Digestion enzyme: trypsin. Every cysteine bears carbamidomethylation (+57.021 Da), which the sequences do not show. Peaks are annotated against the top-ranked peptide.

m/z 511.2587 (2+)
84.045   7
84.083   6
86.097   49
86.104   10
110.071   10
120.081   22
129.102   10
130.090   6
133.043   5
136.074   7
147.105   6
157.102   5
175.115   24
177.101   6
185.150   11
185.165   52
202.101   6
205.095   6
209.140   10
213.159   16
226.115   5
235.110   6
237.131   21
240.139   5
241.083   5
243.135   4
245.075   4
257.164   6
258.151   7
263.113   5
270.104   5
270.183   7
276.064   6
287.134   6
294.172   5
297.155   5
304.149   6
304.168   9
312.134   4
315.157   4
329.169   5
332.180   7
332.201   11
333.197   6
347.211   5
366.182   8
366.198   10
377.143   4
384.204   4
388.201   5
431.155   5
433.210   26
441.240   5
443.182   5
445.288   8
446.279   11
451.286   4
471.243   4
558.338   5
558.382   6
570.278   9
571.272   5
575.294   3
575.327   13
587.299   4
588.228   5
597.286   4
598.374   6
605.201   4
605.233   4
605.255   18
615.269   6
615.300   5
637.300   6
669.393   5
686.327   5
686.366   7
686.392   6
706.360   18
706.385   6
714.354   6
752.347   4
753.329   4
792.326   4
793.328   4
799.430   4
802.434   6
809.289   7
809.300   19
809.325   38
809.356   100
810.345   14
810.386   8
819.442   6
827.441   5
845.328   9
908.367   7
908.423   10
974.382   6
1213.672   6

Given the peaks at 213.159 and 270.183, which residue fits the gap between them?
The spacing of 57.024 matches glycine (G), whose residue mass is 57.021.

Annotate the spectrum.
- imm(E-H2O), 84.045
- imm(L/I), 86.097
- imm(F), 120.081
- y1, 175.115
- a2, 185.165
- b2, 213.159
- b3, 270.183
- y2-NH3, 287.134
- y2, 304.168
- y3, 433.210
- b6-H2O, 571.272
- y5-NH3, 588.228
- y5, 605.255
- y6, 752.347
- y7-NH3, 792.326
- y7, 809.356
- y8, 908.423

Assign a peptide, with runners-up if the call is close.
* LVGFGDEER (confidence 0.90)

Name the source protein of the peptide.
Granulins domain-containing protein (XELAEV_18045942mg, A0A974BS70), residues 221 to 229 (not unique: other genes encoding it, 2).

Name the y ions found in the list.
y1, y2, y3, y5, y6, y7 and y8.

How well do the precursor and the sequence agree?
Theoretical m/z = 511.2511, thus error = +14.9 ppm.

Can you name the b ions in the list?
b2 and b3.